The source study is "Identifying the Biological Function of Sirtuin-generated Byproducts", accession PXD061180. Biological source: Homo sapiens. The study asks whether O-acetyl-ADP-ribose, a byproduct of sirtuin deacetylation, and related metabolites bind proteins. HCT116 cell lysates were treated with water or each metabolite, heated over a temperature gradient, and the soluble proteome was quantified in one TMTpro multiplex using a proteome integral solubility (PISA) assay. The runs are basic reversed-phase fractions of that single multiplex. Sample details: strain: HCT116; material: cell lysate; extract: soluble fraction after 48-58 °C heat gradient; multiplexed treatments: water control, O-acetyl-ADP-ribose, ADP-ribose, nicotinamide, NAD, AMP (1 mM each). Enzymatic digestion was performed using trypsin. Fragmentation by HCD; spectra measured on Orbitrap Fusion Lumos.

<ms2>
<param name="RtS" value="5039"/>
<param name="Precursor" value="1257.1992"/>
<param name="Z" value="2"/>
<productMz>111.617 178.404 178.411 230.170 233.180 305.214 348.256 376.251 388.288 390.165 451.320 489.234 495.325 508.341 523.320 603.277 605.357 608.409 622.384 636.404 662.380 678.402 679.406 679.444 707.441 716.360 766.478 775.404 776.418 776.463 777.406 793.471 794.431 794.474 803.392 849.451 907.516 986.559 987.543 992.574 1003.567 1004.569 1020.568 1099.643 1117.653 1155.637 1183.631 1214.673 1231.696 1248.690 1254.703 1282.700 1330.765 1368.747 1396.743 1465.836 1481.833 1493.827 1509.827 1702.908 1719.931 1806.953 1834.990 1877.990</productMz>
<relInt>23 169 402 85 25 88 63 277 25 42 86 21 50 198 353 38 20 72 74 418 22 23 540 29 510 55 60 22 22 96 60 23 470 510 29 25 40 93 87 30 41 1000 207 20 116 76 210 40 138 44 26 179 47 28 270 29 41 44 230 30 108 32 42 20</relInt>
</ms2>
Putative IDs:
1) [TMTpro]-AFLASPEYVNLPIN[Deamidated]GNGK[TMTpro] (prob. 0.99)
Theoretical neutral mass: 2512.3823 Da
Precursor error: +0.6 ppm
Intensity explained: 86%
From protein: Glutathione S-transferase P (GSTP1, P09211)
Protein's organism: Homo sapiens
Residues the ladder does not order: P6-E7
Fragment matches:
whole tag	305.214
a1	348.256
b1	376.251
PEY internal	390.165
y1	451.320
PEYV internal	489.234
a2	495.325
y2	508.341
b2	523.320
PEYVN internal	603.277
y3-NH3	605.357
a3	608.409
y3	622.384
b3	636.404
y4-NH3	662.380
y4	679.406
a4	679.444
b4	707.441
PEYVNL internal	716.360
a5	766.478
b5-H2O	776.463
y5-NH3	777.406
y5	794.431
b5	794.474
y6	907.516
y7-NH3	987.543
a7	992.574
y7	1004.569
b7	1020.568
y8	1117.653
a8	1155.637
b8	1183.631
y9-NH3	1214.673
y9	1231.696
prec-NH3++	1248.690
a9	1254.703
b9	1282.700
y10	1330.765
a10	1368.747
b10	1396.743
a11	1481.833
y11	1493.827
b11	1509.827
y14	1806.953
b14	1834.990
y15	1877.990